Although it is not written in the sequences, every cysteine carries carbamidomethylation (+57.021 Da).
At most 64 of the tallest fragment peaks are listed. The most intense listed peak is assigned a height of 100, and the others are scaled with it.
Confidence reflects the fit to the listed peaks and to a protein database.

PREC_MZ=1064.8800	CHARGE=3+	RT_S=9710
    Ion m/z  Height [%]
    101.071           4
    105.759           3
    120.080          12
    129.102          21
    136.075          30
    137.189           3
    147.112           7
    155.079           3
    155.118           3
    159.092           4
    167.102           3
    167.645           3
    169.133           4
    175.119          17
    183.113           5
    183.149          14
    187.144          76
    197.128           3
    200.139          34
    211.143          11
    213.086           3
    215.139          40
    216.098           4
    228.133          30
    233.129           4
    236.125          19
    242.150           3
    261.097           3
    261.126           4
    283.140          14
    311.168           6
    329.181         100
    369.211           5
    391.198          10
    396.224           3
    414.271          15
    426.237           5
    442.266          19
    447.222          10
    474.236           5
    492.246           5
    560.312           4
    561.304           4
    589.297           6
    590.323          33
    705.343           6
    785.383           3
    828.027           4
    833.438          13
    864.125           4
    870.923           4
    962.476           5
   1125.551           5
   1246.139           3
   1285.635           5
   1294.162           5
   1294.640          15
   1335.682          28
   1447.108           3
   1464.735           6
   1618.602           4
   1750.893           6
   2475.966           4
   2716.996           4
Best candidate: TINLYPLTNYTFGTKEPLYEKDSSVAAR isolated at M+1 (65%); else TINLYPLTN[+0.9840]YTFGTKEPLYEKDSSVAAR (25%)
The extra dalton could be deamidation or an isotope peak.
Protein's organism: Homo sapiens
Measured neutral mass: 3191.618 Da (M+1 peak)
Marked peaks (best match): 120.080 = Imm-F | 136.075 = Imm-Y | 175.119 = y1 | 183.149 = int(PL-CO) | 187.144 = a2 | 197.128 = b2-H2O | 200.139 = int(IN-CO) | 211.143 = int(PL) | 215.139 = b2 | 216.098 = int(TN) | 228.133 = int(IN) | 242.150 = int(VAA) | 311.168 = b3-H2O | 329.181 = b3 | 391.198 = int(NLY) | 414.271 = a4 | 426.237 = int(PLTN) | 442.266 = b4 | 492.246 = int(LTNY) | 589.297 = int(PLTNY) | 590.323 = y6 | 705.343 = y7 | 833.438 = y8 | 962.476 = y9 | 1125.551 = y10 | 1285.635 = y23-NH3++ | 1294.162 = y23++ | 1335.682 = y12 | 1464.735 = y13 | 1750.893 = y16

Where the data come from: This one is from Homo sapiens. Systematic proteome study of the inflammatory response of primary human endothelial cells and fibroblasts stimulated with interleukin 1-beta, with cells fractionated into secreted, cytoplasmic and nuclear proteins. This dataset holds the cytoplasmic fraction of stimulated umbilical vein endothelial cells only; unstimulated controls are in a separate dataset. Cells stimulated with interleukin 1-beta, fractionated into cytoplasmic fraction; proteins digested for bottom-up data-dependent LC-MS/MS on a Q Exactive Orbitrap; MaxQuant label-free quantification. Recorded for this sample: strain: HUVEC (primary human umbilical vein endothelial cells); material: endothelial cells; treatment: interleukin 1-beta; extract: cytoplasmic fraction; method: Q Exactive, data-dependent acquisition, label-free. Peptides were generated by digestion with trypsin. Acquired with HCD fragmentation.